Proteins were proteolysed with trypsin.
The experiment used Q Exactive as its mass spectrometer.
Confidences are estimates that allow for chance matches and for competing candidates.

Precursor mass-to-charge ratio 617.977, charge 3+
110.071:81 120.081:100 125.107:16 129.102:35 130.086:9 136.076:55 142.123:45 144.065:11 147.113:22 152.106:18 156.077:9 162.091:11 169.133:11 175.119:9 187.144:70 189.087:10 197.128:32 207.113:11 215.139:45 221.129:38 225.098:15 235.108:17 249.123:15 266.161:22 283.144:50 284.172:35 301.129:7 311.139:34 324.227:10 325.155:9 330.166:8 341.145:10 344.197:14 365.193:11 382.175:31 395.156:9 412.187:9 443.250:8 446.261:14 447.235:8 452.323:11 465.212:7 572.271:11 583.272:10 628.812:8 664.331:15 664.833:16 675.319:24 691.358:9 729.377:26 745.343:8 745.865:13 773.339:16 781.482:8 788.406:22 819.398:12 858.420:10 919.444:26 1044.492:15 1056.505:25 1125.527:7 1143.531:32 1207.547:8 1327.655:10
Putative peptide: LTFYALSHMINNYHK [99%]
PTMs: none | Share of listed intensity explained: 74% | Bonds covered: 12 of 14 | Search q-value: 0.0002 | Observed mass: 1850.909 Da | Order taken from the database: L1-T2
Fragment assignments:
  147.11 y1
  284.17 y2
  447.24 y3
  675.32 y5
  788.41 y6
  919.44 y7
  1056.51 y8
  1143.53 y9
  572.27 y9^2+
  628.81 y10^2+
  1327.66 y11
  664.33 y11^2+
  745.87 y12^2+
  819.40 y13^2+
  215.14 b2
  129.10 y1-18
  130.09 y1-17
  266.16 y2-18
  1125.53 y9-18
  197.13 b2-18
  344.20 b3-18
  187.14 a2
  207.11 internal YA-28
  221.13 internal TF-28
  225.10 internal SH
  235.11 internal YA
  249.12 internal TF
  283.14 internal FY-28
  301.13 internal YH
  311.14 internal FY
  382.18 internal FYA
  412.19 internal TFY
  110.07 immonium H
  120.08 immonium F
  136.08 immonium Y
  664.83 y11^2+ isotope